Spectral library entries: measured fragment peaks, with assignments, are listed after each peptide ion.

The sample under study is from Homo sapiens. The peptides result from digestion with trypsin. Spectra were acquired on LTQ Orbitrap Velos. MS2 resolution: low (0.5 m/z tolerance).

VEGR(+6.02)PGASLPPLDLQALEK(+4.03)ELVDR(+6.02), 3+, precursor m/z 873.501
```text
423.19|0.08
448.19|0.04 "b4"
508.27|0.06 "y4"
509.25|0.02 "y4 M+1"
608.32|0.02
617.33|0.05
619.36|0.03 "y5-H2O"
637.34|0.07 "y5"
645.33|0.11 "a7"
648.40|0.04 "b13(2+)"
661.75|0.04
662.53|0.08
664.35|0.04
704.65|0.03
735.43|0.04
742.33|0.05 "b8-H2O"
759.51|0.04
760.36|0.14 "b8"
768.56|0.05
769.44|0.12 "y6"
797.33|0.33 "y22(3+)"
824.76|0.10 "y14(2+)"
843.42|0.12
845.43|1.00 "a9"
854.48|0.13
855.44|0.31 "b9-H2O"
856.44|0.10 "b9-H2O M+1"
864.52|0.10 "y15-H2O(2+)"
898.44|0.09 "y7"
925.61|0.04 "b18(2+)"
936.65|0.02
937.51|0.02
973.57|0.04 "y17(2+)"
977.44|0.04
1010.43|0.03
1011.49|0.12 "y8"
1012.51|0.05 "y8 M+1"
1020.54|0.03
1047.20|0.03
1056.59|0.04
1081.50|0.03
1082.51|0.15 "y9"
1083.56|0.07 "y9 M+1"
1085.85|0.04
1086.58|0.05
1110.61|0.02
1138.51|0.02
1139.42|0.02
1193.58|0.03 "y10-NH3"
1194.69|0.02 "y10-NH3 M+1"
1209.53|0.02
1210.52|0.07
1211.50|0.04
1219.77|0.10 "b23(2+)"
1220.58|0.02
1271.50|0.03
1295.54|0.07 "b13"
1296.62|0.04 "b13 M+1"
1323.64|0.06 "y11"
1324.59|0.03 "y11 M+1"
1408.61|0.02 "b14"
1438.66|0.03 "y12"
1565.71|0.03
1566.67|0.02
```
Posterior probability: 99%

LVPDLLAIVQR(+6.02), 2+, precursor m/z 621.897
```text
213.06|0.02 "b2"
309.14|0.01 "y2"
408.20|0.04 "y3"
416.23|0.01
506.61|0.02
507.36|0.03
508.28|0.02
514.53|0.01
515.80|1.00 "y9(2+)"
516.76|0.01
521.31|0.03 "y4"
544.31|0.02
592.34|0.04 "y5"
593.31|0.02
594.30|0.02
603.32|0.06
604.31|0.06
605.30|0.02
612.06|0.04
612.92|0.05 "prec-H2O(2+)"
643.33|0.02
651.33|0.03 "b6"
705.40|0.02 "y6"
722.37|0.03 "b7"
725.46|0.01
756.33|0.01
833.45|0.02
835.43|0.03 "b8"
934.49|0.02 "b9"
980.40|0.02
1030.51|0.13 "y9"
1031.55|0.03 "y9 M+1"
1062.58|0.01 "b10"
```
Posterior probability: 99%